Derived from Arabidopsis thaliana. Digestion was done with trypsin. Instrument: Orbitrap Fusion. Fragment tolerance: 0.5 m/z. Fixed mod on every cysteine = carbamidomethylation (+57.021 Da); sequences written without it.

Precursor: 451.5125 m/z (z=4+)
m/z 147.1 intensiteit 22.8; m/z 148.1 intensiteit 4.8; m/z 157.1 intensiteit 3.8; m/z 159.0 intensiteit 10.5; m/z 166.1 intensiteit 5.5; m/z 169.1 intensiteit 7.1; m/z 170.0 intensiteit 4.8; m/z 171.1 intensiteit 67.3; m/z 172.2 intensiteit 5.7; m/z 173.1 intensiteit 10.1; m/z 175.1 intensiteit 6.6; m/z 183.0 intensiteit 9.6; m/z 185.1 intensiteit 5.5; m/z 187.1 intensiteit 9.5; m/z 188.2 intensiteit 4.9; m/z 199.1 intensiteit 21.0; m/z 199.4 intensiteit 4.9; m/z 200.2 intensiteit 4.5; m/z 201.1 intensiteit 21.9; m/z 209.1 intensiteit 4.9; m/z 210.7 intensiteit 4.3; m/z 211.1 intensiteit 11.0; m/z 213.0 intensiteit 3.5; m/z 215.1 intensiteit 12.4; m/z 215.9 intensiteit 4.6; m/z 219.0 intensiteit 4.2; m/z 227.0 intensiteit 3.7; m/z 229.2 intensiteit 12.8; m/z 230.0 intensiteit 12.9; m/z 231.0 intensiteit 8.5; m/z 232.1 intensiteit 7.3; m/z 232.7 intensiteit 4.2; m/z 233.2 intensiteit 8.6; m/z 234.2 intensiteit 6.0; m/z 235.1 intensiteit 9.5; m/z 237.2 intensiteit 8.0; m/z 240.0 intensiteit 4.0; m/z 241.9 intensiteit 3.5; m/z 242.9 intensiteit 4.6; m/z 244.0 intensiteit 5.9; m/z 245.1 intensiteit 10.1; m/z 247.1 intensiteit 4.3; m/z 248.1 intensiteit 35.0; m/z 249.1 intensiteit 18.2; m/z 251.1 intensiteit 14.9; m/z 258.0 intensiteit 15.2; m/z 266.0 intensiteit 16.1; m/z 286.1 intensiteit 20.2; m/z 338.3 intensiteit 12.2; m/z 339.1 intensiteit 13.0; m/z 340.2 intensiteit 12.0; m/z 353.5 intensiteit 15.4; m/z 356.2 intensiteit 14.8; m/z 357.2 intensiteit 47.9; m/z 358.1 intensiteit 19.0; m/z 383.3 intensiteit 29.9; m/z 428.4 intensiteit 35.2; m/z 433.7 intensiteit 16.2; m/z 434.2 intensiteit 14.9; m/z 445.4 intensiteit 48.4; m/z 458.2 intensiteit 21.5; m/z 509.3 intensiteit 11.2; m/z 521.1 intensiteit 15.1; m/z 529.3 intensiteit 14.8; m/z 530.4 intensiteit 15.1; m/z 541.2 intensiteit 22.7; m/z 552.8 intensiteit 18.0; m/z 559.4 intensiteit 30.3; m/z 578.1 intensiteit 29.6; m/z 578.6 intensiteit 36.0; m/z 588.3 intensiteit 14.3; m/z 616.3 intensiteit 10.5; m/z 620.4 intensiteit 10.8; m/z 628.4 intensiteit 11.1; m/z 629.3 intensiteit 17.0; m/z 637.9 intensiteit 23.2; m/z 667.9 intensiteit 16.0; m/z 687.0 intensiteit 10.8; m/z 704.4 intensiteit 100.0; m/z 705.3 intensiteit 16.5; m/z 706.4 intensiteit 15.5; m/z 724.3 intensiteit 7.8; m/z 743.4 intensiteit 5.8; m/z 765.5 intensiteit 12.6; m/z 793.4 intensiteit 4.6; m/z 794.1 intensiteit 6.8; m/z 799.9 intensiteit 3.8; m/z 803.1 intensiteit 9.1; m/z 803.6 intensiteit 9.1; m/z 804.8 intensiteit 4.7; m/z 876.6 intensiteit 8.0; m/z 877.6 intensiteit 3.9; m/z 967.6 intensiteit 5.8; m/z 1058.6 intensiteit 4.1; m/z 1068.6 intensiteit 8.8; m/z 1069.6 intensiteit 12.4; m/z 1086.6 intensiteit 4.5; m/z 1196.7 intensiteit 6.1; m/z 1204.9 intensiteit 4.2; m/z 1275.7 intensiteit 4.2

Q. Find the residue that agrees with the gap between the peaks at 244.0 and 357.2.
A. Gap of 113.2 observed, consistent with residue mass 113.1 for leucine or isoleucine (L/I).

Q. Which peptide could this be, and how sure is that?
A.
1) AGDLLHKFGVHVAPITK	99%

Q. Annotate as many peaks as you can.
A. y1 (147.1), y2 (248.1), y4 (458.2), y5 (529.3), y6 (628.4), y7 (765.5), y7^2 (383.3), y10 (1068.6), y11 (1196.7), y12^2 (667.9), y12^3 (445.4), y15^3 (559.4), b3 (244.0), b4 (357.2), b11^2 (588.3), b12^2 (637.9), b4-18 (339.1)

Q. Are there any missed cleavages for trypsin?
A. Cleavage was missed after K7, for a total of 1.